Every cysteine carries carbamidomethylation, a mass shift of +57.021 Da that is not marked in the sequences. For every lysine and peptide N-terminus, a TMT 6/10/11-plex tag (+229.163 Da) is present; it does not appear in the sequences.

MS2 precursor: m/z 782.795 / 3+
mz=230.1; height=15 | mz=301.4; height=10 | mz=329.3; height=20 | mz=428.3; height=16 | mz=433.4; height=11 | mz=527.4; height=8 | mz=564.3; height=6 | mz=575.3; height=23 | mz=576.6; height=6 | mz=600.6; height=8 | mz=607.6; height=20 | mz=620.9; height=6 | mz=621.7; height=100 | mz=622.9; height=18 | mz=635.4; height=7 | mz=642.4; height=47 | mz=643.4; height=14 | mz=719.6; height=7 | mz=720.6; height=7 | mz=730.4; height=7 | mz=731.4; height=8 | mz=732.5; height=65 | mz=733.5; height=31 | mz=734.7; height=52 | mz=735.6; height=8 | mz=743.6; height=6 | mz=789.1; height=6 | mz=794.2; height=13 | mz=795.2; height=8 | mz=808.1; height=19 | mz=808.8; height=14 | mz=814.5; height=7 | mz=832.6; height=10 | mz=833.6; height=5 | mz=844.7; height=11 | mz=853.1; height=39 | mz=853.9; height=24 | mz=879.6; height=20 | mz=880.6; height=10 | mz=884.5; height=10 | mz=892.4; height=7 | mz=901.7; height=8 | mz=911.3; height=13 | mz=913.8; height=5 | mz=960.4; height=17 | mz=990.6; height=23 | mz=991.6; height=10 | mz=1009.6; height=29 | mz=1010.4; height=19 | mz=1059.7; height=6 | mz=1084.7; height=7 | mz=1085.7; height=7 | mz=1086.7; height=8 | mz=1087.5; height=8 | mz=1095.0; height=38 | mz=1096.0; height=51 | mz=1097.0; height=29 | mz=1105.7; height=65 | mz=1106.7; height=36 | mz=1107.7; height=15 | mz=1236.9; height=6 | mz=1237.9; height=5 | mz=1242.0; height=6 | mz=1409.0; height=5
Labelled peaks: 433.4: y2, 564.3: y3, 635.4: y4, 732.5: y5, 879.6: y6, 1105.7: y8, 853.1: y11^2, 607.6: y12^3, 960.4: y13^2, 1009.6: y14^2, 329.3: b1, 428.3: b2, 527.4: b3, 642.4: b4, 884.5: b6, 1242.0: b7, 621.7: b7^2, 734.7: b9^2, 808.1: b10^2, 990.6: y7-18, 901.7: y12-18^2, 643.4: b4 isotope, 733.5: y5 isotope, 880.6: y6 isotope, 991.6: y7-18 isotope, 1106.7: y8 isotope
Best hit: VVVDELKPEFPAMGK (99%)
Molecular formula: C100[13C]12H183N20[15N]3O28S; Theoretical neutral mass: 2345.3637 Da; Matched intensity: 60%; Bonds covered: 11 of 14; Protein: Guanine nucleotide-binding protein subunit beta-like protein (PECAL_4P25320, A0A8J2X520); Species: Pelagomonas calceolata

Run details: The biological material was derived from Pelagomonas calceolata. The study examines how the marine pelagophyte Pelagomonas calceolata acclimates to combined iron and light limitation. Cultures grown at high or low light and iron replete, deplete, or iron-resupplied were sampled at day and night for TMT-labelled proteomics, pooled into five TMT 10-plex sets with internal reference channels and fractionated by high-pH chromatography. The sample: strain: CCMP1756; material: cells; medium: Aquil synthetic seawater; mixed conditions: iron replete, deplete and resupply at high and low light, day and night, plus pooled reference; fraction: 4. The digestion used trypsin. Tandem mass spectra were obtained on LTQ Orbitrap Velos by means of CID fragmentation. MS2 resolution: low (0.5 m/z tolerance).